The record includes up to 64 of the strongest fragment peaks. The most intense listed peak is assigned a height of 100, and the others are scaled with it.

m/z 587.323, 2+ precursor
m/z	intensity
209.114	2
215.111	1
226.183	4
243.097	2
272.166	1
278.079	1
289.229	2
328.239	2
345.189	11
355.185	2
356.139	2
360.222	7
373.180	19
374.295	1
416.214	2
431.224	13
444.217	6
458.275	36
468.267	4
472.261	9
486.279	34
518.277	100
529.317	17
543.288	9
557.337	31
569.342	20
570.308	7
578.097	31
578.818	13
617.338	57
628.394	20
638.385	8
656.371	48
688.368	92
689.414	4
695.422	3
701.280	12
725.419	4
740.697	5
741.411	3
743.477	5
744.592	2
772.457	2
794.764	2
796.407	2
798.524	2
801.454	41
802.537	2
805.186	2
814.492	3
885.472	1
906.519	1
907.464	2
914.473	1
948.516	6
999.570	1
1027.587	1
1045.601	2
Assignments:
345.189 a3
355.185 b3-H2O
373.180 b3
431.224 y4
458.275 a4
468.267 b4-H2O
486.279 b4
518.277 y5
578.818 prec-NH3++
617.338 y6
638.385 b6-H2O
656.371 b6
688.368 y7
725.419 b7-H2O
796.407 b8-H2O
801.454 y8
885.472 b9
948.516 y9
Match: KN(-17.03)FIAVSAANR
Confidence: 0.60

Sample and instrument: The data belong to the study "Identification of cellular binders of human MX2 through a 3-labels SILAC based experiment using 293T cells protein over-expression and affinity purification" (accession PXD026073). Organism of origin: Homo sapiens. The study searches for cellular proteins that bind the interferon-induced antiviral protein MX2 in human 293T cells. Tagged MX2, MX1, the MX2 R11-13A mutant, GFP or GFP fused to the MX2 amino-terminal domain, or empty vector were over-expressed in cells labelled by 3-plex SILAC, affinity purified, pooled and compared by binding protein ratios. Conditions of this sample: strain: 293T; material: cell lysate; extract: streptavidin affinity purification. Digest: trypsin. Recorded on LTQ Orbitrap Velos. Fragment m/z values are singly charged equivalents where a charge could be assigned, and as recorded otherwise.